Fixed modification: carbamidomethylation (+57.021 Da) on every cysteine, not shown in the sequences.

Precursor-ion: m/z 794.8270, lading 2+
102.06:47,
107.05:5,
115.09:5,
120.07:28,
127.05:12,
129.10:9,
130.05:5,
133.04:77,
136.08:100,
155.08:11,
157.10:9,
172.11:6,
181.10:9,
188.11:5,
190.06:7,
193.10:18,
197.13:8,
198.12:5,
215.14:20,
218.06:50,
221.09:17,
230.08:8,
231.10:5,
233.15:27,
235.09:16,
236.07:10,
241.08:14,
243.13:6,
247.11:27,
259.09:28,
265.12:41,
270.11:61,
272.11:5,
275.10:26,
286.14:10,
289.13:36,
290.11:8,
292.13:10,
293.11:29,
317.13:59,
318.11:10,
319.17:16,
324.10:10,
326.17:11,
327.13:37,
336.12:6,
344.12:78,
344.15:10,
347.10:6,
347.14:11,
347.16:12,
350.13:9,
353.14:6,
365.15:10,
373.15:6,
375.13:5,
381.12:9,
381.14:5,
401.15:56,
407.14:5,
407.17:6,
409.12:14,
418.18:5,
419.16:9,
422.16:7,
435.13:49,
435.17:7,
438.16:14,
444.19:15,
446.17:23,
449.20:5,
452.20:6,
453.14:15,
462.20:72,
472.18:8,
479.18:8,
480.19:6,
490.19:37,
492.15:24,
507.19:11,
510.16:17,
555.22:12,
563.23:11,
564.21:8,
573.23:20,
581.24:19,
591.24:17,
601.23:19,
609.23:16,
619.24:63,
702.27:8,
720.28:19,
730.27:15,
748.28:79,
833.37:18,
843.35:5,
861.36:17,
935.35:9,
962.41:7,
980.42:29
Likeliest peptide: EYCGVPGDGYEELT (prob. 0.99)
Error: -0.3 ppm
Share of listed intensity explained: 46%
Bond coverage: 7 of 13
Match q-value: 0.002
Taxon: Rattus norvegicus
Termini: one end was not made by the enzyme
Annotated peaks:
| m/z | ion |
|---|---|
| 102.06 | a1 |
| 120.07 | y1 |
| 133.04 | imm. C(cam) |
| 136.08 | imm. Y |
| 215.14 | y2-18 |
| 230.08 | internal-GDG |
| 233.15 | y2 |
| 265.12 | a2 |
| 270.11 | internal-PGD |
| 275.10 | b2-18 |
| 293.11 | b2 |
| 317.13 | internal-CGV |
| 327.13 | internal-PGDG |
| 336.12 | internal-DGY |
| 350.13 | internal-GYE |
| 381.12 | internal-YCG |
| 422.16 | internal-YEE |
| 435.13 | b3-18 |
| 453.14 | b3 |
| 479.18 | internal-GYEE |
| 480.19 | internal-YCGV |
| 490.19 | internal-PGDGY |
| 492.15 | b4-18 |
| 510.16 | b4 |
| 581.24 | a5 |
| 609.23 | b5 |
| 619.24 | internal-PGDGYE |
| 935.35 | b9 |
| 962.41 | y9-18 |
| 980.42 | y9 |

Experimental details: This sample is of Rattus norvegicus origin. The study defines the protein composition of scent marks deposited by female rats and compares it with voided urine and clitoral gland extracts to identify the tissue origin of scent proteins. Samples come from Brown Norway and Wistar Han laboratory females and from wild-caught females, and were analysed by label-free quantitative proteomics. Protease used: trypsin.